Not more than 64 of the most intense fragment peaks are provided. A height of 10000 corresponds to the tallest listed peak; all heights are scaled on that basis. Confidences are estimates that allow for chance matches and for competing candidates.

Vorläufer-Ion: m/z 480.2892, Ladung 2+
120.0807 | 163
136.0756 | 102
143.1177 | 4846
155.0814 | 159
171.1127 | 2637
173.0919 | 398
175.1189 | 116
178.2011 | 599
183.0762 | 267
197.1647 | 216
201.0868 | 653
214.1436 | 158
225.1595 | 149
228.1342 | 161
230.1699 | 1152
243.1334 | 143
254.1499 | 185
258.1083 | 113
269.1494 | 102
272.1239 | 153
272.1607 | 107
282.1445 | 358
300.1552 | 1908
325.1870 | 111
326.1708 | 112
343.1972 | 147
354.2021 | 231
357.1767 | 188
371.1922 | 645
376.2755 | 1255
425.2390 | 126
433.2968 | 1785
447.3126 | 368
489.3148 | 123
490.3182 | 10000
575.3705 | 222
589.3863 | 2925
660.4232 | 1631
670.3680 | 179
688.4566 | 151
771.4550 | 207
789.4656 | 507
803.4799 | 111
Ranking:
#1 GIEAVGGK[+229.1629] - firm
Elemental formula: C39[13C]4H75N10[15N]O13
Monoisotopic mass: 958.5650 Da
Backbone bonds with an ion: 6 of 7
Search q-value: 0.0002
Residues the ladder does not order: G1-I2
Annotated peaks: [(376.28, "y1 +K[+229.1629]"), (433.30, "y2 +G"), (490.32, "y3 +G"), (589.39, "y4 +V"), (660.42, "y5 +A"), (789.47, "y6 +E"), (171.11, "b2 +GI"), (300.16, "b3 +E"), (371.19, "b4 +A"), (771.46, "y6-H2O"), (282.14, "b3-H2O"), (143.12, "a2"), (272.16, "a3"), (343.20, "a4"), (173.09, "int. EA-CO"), (183.08, "int. EA-H2O"), (201.09, "int. EA"), (228.13, "int. AVG"), (243.13, "int. IE"), (357.18, "int. EAVG"), (230.17, "tag ion")]

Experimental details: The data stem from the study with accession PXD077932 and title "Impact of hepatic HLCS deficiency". In terms of species, the sample is from Mus musculus. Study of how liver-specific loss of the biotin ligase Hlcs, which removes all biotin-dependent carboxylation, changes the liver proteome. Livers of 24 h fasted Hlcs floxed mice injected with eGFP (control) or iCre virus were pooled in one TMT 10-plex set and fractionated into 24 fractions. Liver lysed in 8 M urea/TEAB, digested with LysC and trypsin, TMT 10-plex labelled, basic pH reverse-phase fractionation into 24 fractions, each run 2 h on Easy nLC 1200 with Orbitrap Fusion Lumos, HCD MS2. Cleaved with trypsin. MS instrument: Orbitrap Fusion Lumos | fragmentation: HCD.